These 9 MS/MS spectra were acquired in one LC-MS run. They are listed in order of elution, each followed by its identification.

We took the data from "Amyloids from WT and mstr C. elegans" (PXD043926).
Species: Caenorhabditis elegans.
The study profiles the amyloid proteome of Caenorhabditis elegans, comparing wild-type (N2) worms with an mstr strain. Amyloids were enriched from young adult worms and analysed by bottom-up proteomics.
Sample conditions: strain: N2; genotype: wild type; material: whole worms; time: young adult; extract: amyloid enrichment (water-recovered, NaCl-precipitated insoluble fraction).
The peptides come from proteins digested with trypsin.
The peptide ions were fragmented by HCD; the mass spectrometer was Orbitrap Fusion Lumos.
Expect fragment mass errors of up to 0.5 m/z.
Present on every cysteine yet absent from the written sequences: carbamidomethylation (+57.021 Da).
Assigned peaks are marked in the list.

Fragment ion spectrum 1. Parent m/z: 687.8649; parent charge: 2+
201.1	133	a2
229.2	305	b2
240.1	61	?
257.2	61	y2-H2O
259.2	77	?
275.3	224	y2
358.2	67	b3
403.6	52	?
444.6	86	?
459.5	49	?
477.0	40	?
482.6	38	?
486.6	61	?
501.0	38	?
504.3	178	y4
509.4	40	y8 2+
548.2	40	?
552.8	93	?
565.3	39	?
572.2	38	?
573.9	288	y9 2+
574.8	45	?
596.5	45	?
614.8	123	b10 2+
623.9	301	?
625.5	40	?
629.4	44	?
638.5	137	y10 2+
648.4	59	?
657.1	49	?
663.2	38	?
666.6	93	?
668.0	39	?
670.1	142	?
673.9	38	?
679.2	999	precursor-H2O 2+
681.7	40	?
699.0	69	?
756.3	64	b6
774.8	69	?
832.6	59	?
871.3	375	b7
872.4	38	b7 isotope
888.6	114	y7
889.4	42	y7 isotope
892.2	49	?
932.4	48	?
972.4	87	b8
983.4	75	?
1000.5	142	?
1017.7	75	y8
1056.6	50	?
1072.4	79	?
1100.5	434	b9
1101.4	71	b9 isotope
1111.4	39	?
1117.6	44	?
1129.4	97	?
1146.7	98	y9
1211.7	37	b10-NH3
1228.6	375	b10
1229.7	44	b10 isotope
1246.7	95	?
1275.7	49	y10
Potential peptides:
#1 VEEELRDTQKK: 99%
Cleavages seen: 9 of 10
Residues whose order the peaks leave open: L5-R6

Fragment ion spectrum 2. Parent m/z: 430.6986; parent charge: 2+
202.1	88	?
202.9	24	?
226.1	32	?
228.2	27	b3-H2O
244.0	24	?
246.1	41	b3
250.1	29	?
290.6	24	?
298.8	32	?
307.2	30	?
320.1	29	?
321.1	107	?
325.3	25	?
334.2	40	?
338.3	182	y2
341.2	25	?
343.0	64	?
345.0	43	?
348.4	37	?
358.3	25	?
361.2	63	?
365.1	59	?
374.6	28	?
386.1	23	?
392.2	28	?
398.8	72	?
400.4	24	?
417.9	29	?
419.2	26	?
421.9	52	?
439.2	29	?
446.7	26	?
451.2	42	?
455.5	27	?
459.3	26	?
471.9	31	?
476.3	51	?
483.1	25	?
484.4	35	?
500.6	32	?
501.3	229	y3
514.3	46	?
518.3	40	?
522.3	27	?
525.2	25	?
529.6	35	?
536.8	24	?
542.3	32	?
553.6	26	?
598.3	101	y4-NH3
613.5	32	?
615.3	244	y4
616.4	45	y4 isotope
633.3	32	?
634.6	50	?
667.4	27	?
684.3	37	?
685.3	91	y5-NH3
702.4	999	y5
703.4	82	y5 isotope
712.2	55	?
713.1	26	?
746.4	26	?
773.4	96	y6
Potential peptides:
#1 SASNYYR: 99%
Cleavages seen: 5 of 6
Residues whose order the peaks leave open: Y6-R7

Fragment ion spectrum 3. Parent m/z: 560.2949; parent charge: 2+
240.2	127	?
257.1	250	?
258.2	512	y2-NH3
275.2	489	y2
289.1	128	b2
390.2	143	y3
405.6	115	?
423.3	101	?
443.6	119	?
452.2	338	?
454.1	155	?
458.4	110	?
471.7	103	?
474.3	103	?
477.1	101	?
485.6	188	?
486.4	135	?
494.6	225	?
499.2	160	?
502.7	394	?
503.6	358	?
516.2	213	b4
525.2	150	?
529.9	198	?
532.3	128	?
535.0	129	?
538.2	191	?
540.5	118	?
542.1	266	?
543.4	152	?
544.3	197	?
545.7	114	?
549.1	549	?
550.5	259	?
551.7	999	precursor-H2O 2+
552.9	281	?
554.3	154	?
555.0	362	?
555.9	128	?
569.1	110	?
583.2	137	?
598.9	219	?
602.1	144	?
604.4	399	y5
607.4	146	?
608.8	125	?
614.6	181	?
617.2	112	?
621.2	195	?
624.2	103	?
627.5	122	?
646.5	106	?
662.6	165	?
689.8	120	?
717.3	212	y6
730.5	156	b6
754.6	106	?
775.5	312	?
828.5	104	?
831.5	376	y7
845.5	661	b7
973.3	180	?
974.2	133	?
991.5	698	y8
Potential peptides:
#1 KCNLTLDQK: 99%
Cleavages seen: 6 of 8
Residues whose order the peaks leave open: T5-L6, Q8-K9

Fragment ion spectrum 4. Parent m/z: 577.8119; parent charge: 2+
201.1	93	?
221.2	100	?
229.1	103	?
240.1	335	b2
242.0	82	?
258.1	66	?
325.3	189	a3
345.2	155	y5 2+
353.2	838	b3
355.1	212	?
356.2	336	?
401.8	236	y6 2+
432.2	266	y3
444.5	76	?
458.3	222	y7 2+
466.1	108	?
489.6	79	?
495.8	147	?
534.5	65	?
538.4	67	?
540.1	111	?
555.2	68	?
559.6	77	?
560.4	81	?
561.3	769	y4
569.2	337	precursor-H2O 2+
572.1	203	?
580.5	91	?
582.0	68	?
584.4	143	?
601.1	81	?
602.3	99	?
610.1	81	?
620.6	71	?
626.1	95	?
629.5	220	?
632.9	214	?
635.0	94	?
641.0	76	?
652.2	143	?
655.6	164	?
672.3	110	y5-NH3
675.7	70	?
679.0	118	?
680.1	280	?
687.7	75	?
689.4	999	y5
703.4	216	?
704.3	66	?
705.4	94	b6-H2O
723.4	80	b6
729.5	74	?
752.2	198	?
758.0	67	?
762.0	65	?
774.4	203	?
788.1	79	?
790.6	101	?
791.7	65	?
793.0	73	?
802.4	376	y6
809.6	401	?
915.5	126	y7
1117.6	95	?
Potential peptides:
#1 [Gln->pyro-Glu]-QQLLKEQER: 99%
Cleavages seen: 5 of 8
Residues whose order the peaks leave open: Q1-Q2, Q7-R9

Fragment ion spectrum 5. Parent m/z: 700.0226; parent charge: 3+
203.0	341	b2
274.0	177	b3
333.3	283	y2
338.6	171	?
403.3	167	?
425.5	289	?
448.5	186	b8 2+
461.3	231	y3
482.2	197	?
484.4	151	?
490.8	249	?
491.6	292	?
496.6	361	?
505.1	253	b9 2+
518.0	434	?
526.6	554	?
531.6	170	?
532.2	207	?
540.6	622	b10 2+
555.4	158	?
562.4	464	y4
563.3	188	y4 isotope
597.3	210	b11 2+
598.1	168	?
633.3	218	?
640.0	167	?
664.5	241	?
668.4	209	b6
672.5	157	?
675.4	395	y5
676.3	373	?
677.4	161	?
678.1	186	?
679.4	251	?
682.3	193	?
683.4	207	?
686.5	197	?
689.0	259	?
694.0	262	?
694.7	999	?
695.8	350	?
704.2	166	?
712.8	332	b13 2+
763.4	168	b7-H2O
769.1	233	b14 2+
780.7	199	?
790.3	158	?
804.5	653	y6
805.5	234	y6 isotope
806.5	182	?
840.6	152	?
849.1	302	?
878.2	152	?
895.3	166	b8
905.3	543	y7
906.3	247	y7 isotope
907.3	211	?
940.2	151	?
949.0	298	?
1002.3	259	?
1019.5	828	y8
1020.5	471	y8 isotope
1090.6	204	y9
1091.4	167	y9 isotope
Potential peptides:
#1 SDAEHKLNLANTEITQWK: 99%
Cleavages seen: 12 of 17
Residues whose order the peaks leave open: S1-D2, E4-K6, L7-N8, W17-K18

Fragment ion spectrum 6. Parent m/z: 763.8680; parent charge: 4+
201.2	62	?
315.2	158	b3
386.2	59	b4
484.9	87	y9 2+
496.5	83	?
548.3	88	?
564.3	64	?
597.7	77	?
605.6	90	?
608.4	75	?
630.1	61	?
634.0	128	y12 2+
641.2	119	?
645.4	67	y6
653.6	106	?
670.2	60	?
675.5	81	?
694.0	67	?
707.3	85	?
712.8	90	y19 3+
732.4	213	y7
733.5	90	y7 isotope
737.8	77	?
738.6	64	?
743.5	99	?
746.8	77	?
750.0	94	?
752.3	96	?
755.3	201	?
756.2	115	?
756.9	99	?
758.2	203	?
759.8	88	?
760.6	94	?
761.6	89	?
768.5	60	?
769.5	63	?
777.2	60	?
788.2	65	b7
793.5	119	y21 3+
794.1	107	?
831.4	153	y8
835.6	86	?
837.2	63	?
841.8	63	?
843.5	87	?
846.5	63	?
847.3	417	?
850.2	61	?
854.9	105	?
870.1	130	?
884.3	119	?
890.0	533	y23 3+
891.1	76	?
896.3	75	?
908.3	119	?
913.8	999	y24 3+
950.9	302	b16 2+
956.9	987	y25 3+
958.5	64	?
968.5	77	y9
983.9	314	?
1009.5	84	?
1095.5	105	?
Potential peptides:
#1 NAEAECIELREQNNDLNAHVSALTGQR: 99%
Cleavages seen: 12 of 26
Residues whose order the peaks leave open: N1-A2, E5-C6, L9-D15, N17-A18, A22-R27

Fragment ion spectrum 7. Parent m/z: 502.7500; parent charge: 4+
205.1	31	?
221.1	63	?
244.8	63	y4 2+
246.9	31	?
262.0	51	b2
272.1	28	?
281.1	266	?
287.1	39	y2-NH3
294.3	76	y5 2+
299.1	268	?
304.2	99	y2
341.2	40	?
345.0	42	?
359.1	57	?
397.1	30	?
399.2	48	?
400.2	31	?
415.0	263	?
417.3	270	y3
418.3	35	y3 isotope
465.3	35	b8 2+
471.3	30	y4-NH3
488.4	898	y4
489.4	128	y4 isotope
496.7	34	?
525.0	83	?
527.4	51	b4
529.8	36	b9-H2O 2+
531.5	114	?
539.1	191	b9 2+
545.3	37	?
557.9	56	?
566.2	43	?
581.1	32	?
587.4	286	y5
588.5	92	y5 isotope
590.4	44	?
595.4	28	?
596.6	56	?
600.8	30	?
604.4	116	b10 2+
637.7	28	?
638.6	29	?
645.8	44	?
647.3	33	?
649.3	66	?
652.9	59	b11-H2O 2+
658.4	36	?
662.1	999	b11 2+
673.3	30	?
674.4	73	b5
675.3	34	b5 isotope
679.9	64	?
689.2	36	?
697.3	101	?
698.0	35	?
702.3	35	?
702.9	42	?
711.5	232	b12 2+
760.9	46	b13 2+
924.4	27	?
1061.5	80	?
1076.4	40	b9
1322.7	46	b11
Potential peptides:
#1 TCHKFPTGFMDVVAIER: 99%
Cleavages seen: 11 of 16
Residues whose order the peaks leave open: T1-C2, H3-K4, P6-G8, E16-R17

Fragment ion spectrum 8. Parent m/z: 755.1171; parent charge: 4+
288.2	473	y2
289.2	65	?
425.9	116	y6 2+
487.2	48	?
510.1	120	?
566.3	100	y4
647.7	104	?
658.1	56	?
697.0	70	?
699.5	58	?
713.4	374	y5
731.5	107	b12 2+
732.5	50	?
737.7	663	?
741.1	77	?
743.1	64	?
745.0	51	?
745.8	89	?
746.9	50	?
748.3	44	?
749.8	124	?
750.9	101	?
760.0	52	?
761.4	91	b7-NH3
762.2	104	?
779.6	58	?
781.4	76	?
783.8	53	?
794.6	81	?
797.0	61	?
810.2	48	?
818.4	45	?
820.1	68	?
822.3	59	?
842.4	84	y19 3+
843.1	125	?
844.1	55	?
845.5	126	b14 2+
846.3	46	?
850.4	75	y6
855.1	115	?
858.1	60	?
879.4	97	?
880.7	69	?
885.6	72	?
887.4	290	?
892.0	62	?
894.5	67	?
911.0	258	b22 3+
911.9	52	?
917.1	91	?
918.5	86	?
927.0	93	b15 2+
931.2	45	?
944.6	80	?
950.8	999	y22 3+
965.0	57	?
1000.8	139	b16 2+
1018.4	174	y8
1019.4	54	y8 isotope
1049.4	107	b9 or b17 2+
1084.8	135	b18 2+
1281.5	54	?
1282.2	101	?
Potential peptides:
#1 APPVEHFDRQHFVEYFPAHFYDLR: 99%
Cleavages seen: 10 of 23
Residues whose order the peaks leave open: A1-P2, P3-E5, H6-F12, V13-E14, P17-A18, Y21-D22, L23-R24

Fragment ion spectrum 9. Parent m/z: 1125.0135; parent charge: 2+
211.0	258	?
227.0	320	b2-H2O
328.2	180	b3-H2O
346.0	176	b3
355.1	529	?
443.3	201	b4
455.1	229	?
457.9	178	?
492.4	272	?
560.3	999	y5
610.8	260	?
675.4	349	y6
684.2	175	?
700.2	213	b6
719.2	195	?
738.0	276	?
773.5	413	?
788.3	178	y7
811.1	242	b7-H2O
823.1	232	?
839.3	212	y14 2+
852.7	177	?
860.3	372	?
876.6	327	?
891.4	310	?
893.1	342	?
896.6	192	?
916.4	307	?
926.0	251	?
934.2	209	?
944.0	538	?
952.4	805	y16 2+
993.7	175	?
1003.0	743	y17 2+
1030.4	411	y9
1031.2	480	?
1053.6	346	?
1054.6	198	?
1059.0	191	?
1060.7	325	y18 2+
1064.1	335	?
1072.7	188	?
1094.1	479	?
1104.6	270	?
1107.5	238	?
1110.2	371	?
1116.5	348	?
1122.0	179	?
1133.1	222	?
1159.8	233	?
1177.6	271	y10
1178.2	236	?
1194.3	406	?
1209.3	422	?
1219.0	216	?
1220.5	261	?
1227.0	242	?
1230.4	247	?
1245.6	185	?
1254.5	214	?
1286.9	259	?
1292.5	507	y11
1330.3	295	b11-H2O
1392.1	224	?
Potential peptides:
#1 [Acetyl]-SDTPEQEQDFELIDGAERK: 99%
Cleavages seen: 12 of 18
Residues whose order the peaks leave open: E7-Q8, E11-L12, G15-K19